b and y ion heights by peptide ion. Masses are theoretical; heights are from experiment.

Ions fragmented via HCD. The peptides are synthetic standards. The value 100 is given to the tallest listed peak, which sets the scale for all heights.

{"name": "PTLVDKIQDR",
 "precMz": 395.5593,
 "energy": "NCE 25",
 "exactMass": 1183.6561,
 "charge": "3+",
 "x": [175.119, 199.108, 266.148, 290.146, 312.192, 327.695, 330.195, 384.237, 387.709, 411.260, 418.204, 437.243, 493.785, 505.779, 526.287, 531.289, 544.309, 654.382, 659.383, 774.410, 873.479],
 "I": [9, 18, 7, 4, 5, 1, 10, 3, 16, 5, 31, 41, 79, 1, 8, 23, 100, 5, 7, 22, 11],
 "annotation": ["y1", "b2", "y4^2", "y2", "b3", "b6^2", "y5^2", "b7^2", "y6^2", "b4", "y3", "y7^2", "y8^2", "b9^2", "b5", "y4", "y9^2", "b6", "y5", "y6", "y7"]}

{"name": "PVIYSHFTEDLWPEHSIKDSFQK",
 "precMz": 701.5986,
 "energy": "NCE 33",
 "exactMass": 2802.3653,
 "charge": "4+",
 "x": [147.113, 197.128, 275.171, 310.213, 349.187, 422.721, 473.245, 509.272, 537.766, 545.288, 595.280, 620.304, 624.299, 658.336, 697.367, 748.695, 751.375, 752.394, 793.388, 807.917, 832.061, 865.431, 869.755, 929.952, 952.510, 1189.552, 1315.664],
 "I": [70, 100, 15, 19, 24, 7, 10, 28, 11, 38, 26, 13, 22, 84, 31, 13, 29, 30, 21, 17, 12, 27, 28, 17, 35, 15, 31],
 "annotation": ["y1", "b2", "y2", "b3", "b6^2", "b7^2", "b8^2", "y4", "b9^2", "y9^2", "b10^2", "y15^3", "y5", "y11^2", "b6", "y18^3", "y12^2", "y6", "b13^2", "y13^2", "y20^3", "y14^2", "y21^3", "y15^2", "y8", "b10", "y11"]}

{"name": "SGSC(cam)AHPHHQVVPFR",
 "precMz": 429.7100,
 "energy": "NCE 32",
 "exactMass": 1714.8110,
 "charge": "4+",
 "x": [145.061, 175.119, 210.124, 232.093, 259.658, 300.613, 309.192, 322.187, 324.468, 367.154, 372.874, 400.177, 417.669, 418.560, 419.240, 441.751, 486.199, 495.582, 510.280, 518.309, 524.593, 543.600, 550.228, 558.807, 599.762, 600.219, 617.377, 662.855, 742.870, 745.436, 834.331, 882.494, 971.390, 1019.553, 1116.606],
 "I": [24, 30, 11, 1, 1, 1, 1, 7, 2, 5, 1, 5, 1, 2, 100, 29, 11, 6, 15, 33, 9, 7, 14, 36, 3, 5, 34, 8, 5, 25, 5, 18, 2, 3, 6],
 "annotation": ["b2", "y1", "y3^2", "b3", "y4^2", "b6^2", "y5^2", "y2", "b9^3", "b10^3", "y9^3", "b11^3", "b8^2", "y10^3", "y3", "y7^2", "b9^2", "y12^3", "y8^2", "y4", "y13^3", "y14^3", "b10^2", "y9^2", "b11^2", "b6", "y5", "y11^2", "y12^2", "y6", "b8", "y7", "b9", "y8", "y9"]}

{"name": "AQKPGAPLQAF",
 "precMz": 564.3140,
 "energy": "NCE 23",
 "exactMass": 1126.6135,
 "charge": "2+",
 "x": [166.086, 200.103, 237.123, 325.685, 328.198, 365.182, 382.227, 446.256, 464.766, 478.266, 481.775, 482.272, 528.795, 553.309, 575.319, 646.356, 763.446, 800.430, 891.505, 928.525, 962.542],
 "I": [32, 69, 63, 3, 26, 12, 5, 48, 4, 1, 73, 36, 5, 51, 50, 3, 30, 100, 61, 60, 13],
 "annotation": ["y1", "b2", "y2", "b7^2", "b3", "y3", "b8^2", "b9^2", "y9^2", "y4", "b10^2", "b5", "y10^2", "b6", "y5", "y6", "b8", "y8", "b9", "y9", "b10"]}

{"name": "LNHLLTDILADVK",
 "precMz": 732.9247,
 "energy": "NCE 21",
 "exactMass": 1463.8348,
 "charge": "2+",
 "x": [147.113, 228.134, 246.181, 361.208, 365.193, 432.245, 478.277, 545.329, 591.361, 610.338, 619.361, 658.413, 676.383, 692.409, 773.440, 807.436, 874.488, 920.520, 987.572, 1033.604, 1100.656, 1104.641, 1219.668, 1318.737],
 "I": [15, 3, 29, 8, 32, 12, 44, 6, 26, 4, 100, 10, 21, 4, 8, 7, 30, 9, 51, 7, 28, 5, 16, 4],
 "annotation": ["y1", "b2", "y2", "y3", "b3", "y4", "b4", "y5", "b5", "b11^2", "y11^2", "y6", "y12^2", "b6", "y7", "b7", "y8", "b8", "y9", "b9", "y10", "b10", "b11", "b12"]}

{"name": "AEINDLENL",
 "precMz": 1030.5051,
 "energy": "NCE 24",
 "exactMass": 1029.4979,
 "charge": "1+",
 "x": [201.087, 246.145, 314.171, 375.187, 428.214, 488.271, 543.241, 603.298, 656.325, 717.341, 785.368, 830.425, 899.411],
 "I": [8, 6, 7, 4, 10, 10, 65, 11, 78, 20, 100, 23, 53],
 "annotation": ["b2", "y2", "b3", "y3", "b4", "y4", "b5", "y5", "b6", "y6", "b7", "y7", "b8"]}

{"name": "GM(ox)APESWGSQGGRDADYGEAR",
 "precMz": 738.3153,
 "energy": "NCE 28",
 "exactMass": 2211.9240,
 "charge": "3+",
 "x": [175.119, 205.064, 246.156, 276.101, 298.145, 583.763, 595.283, 647.792, 691.308, 719.819, 781.348, 812.859, 856.375, 920.896, 969.422, 1004.941],
 "I": [3, 39, 5, 21, 2, 5, 10, 2, 3, 24, 2, 14, 23, 10, 100, 45],
 "annotation": ["y1", "b2", "y2", "b3", "y5^2", "y11^2", "y5", "y12^2", "y13^2", "y14^2", "y7", "y15^2", "y16^2", "y17^2", "y18^2", "y19^2"]}

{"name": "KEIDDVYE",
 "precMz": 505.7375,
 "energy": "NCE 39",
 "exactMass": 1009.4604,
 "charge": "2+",
 "x": [148.060, 258.145, 311.124, 371.229, 486.256, 601.283, 700.351],
 "I": [100, 17, 37, 17, 22, 38, 28],
 "annotation": ["y1", "b2", "y2", "b3", "b4", "b5", "b6"]}

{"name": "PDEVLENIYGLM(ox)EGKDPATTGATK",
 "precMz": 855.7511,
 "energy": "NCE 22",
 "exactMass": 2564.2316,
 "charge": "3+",
 "x": [213.087, 342.130, 441.198, 523.777, 554.282, 661.816, 683.325, 718.359, 746.404, 746.869, 797.368, 828.401, 852.911, 861.431, 884.943, 910.425, 910.452, 941.964, 1006.486, 1063.028, 1073.515, 1112.562, 1177.083, 1234.597, 1243.620],
 "I": [20, 34, 57, 4, 28, 12, 18, 4, 19, 23, 6, 64, 4, 8, 19, 33, 33, 49, 77, 100, 5, 27, 33, 15, 4],
 "annotation": ["b2", "b3", "b4", "y11^2", "b5", "y13^2", "b6", "y14^2", "y8", "y15^2", "b7", "y16^2", "b15^2", "y9", "y17^2", "b16^2", "b8", "y18^2", "y19^2", "y20^2", "b9", "y21^2", "y22^2", "y23^2", "b11"]}